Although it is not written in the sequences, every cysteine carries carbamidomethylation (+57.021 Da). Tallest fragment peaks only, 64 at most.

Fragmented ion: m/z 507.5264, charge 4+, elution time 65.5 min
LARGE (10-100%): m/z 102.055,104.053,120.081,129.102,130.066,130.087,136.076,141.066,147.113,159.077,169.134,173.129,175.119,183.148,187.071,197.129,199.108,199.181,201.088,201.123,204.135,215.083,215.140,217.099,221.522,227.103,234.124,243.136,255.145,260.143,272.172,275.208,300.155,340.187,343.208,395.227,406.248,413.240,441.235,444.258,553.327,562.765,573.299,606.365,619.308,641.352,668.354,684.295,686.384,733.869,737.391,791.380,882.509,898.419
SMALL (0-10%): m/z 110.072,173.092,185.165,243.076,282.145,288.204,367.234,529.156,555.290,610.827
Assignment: LPELTPAERDDLASIMKK
Reliability: 0.90
Modified residues: none; Formula: C88H151N23O29S; Calculated monoisotopic mass: 2026.0769 Da; Mass error: -0.2 ppm; Neutral mass: 2026.076 Da
Peak labels: y_1-H2O = 129.10, y_1 = 147.11, y_8-H2O^2 = 444.26, y_1-NH3 = 130.09, b_3 = 340.19, y_5 = 606.37, y_3 = 406.25, y_13^2 = 737.39, immonium E = 102.06, internal DLA = 300.16, b_11^2 = 619.31, immonium M = 104.05, y_2 = 275.21, internal PAERDD = 684.30, a_2 = 183.15, internal PELT = 441.24

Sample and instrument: Biological source: Homo sapiens. Experimental condition: material: liver tissue; method: LC-MS/MS, Q Exactive HF. Proteolysis: trypsin. Which fragmentation method? HCD.